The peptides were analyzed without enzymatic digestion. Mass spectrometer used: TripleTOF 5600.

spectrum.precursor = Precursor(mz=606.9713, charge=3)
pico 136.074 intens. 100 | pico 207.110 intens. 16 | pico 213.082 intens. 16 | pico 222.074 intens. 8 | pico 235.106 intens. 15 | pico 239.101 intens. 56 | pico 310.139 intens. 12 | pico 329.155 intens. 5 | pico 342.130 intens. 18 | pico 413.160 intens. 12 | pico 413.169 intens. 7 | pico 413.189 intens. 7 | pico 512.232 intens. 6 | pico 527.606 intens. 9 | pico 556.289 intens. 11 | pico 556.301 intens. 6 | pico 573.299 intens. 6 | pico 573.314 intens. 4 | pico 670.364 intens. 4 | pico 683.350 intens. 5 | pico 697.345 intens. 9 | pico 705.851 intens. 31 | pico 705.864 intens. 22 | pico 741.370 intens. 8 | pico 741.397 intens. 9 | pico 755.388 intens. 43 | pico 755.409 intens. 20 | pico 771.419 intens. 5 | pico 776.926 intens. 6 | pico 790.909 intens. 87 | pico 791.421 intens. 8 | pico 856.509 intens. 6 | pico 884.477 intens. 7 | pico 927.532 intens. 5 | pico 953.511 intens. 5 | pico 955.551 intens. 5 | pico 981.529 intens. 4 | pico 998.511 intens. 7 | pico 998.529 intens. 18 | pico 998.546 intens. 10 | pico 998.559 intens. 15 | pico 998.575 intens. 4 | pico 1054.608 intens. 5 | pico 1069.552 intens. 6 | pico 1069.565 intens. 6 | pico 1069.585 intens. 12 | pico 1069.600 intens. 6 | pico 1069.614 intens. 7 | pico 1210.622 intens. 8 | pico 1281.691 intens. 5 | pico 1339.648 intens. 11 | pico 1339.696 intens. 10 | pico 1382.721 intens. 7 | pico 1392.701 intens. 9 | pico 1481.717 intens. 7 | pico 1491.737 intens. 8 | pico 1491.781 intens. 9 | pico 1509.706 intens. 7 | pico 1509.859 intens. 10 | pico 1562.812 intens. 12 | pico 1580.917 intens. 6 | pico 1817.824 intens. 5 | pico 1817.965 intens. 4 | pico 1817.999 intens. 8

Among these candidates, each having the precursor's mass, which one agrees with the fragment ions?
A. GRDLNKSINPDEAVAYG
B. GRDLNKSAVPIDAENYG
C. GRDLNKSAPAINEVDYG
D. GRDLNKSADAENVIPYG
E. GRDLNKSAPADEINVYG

A.

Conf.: 0.99
Peak assignments:
ion	m/z
immonium Y	136.074
internal AY-CO	207.110
internal AY	235.106
y2	239.101
y3	310.139
b3	329.155
internal PDE	342.130
internal PDEA	413.169
internal PDEAV	512.232
b5	556.289
b13-NH3^2	697.345
b13^2	705.851
b14^2	755.388
b7	771.419
b15^2	790.909
b15^2 13C	791.421
a8	856.509
b8	884.477
b9-NH3	981.529
b9	998.546
b11	1210.622
b12	1339.648
b13-H2O	1392.701
b14-H2O	1491.737
b14	1509.706
b15-H2O	1562.812